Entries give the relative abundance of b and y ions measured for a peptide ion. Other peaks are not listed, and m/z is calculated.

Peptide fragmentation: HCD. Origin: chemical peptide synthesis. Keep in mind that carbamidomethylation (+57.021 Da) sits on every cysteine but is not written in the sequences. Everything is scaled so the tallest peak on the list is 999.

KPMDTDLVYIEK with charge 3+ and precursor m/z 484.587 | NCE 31
<pre>
#1 147.113 170 = y1
#2 226.155 50 = b2
#3 276.155 350 = y2
#4 276.655 90 = y4++
#5 326.189 30 = y5++
#6 344.652 20 = b6++
#7 357.195 60 = b3
#8 389.239 280 = y3
#9 472.222 80 = b4
#10 552.303 999 = y4
#11 573.270 100 = b5
#12 651.371 380 = y5
#13 688.297 779 = b6
#14 764.455 90 = y6
#15 801.381 729 = b7
#16 879.482 10 = y7
#17 900.450 100 = b8
</pre>

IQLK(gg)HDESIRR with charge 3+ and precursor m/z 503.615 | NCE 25
<pre>
#1 175.119 20 = y1
#2 242.150 190 = b2
#3 266.172 20 = y4++
#4 330.693 130 = y5++
#5 355.234 10 = b3
#6 388.206 20 = y6++
#7 456.736 100 = y7++
#8 577.805 170 = y8++
#9 597.372 10 = b4
#10 634.347 999 = y9++
#11 660.379 10 = y5
#12 667.862 20 = b10++
#13 698.376 350 = y10++
#14 734.431 10 = b5
#15 849.458 30 = b6
</pre>

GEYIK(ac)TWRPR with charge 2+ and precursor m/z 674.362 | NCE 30
<pre>
#1 175.119 150 = y1
#2 187.071 90 = b2
#3 272.172 390 = y2
#4 350.135 490 = b3
#5 358.204 20 = y5++
#6 428.273 70 = y3
#7 443.256 100 = y6++
#8 463.219 120 = b4
#9 499.798 120 = y7++
#10 581.330 999 = y8++
#11 614.352 110 = y4
#12 633.324 80 = b5
#13 645.851 40 = y9++
#14 715.400 190 = y5
#15 734.372 60 = b6
#16 885.505 180 = y6
#17 998.589 70 = y7
#18 1076.552 310 = b8
#19 1173.605 40 = b9
</pre>

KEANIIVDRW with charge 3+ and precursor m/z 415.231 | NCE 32
<pre>
#1 205.097 20 = y1
#2 258.145 30 = b2
#3 329.182 30 = b3
#4 361.198 200 = y2
#5 443.225 120 = b4
#6 476.225 180 = y3
#7 556.309 370 = b5
#8 575.294 999 = y4
#9 669.393 20 = b6
#10 688.378 130 = y5
</pre>

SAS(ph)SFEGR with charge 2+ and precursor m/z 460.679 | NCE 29
<pre>
#1 159.076 719 = b2
#2 175.119 280 = y1
#3 232.140 699 = y2
#4 254.629 140 = y4++
#5 361.183 969 = y3
#6 508.251 999 = y4
#7 595.283 949 = y5
#8 762.282 549 = y6
</pre>